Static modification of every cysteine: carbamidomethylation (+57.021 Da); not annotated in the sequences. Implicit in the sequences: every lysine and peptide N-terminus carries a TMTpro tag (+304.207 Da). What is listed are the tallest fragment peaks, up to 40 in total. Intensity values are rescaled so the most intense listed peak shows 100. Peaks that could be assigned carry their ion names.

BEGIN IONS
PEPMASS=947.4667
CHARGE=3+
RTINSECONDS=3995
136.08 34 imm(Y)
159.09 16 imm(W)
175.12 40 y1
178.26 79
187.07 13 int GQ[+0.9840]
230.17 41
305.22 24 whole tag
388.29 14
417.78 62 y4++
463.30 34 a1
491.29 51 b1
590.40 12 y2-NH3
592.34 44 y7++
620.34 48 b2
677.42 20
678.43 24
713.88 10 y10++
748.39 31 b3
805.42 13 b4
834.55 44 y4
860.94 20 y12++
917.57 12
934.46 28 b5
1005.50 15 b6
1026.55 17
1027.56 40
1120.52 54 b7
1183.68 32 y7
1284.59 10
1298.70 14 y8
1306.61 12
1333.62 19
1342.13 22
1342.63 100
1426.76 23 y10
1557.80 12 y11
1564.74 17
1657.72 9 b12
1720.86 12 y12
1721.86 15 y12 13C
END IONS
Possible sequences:
  WEQGQ[+0.9840]ADYMGADSFDNIKR, probability 99%
Modified residues: deamidation on Q5
Molecular formula: C112[13C]14H188N28[15N]4O40S
Calculated monoisotopic mass: 2839.3732 Da
Protein: Glycogenin-1 (Gyg1, Q9R062)
Protein positions: 308-326
Order taken from the database: G10-A11, S13-D15, N16-K18

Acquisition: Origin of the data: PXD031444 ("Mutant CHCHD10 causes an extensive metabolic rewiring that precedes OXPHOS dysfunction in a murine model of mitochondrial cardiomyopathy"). Organism: Mus musculus. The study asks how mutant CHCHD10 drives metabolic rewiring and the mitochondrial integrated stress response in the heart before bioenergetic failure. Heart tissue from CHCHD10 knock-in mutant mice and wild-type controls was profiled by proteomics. Digestion of the proteins employed trypsin. Recorded with HCD fragmentation (instrument: Orbitrap Fusion Lumos).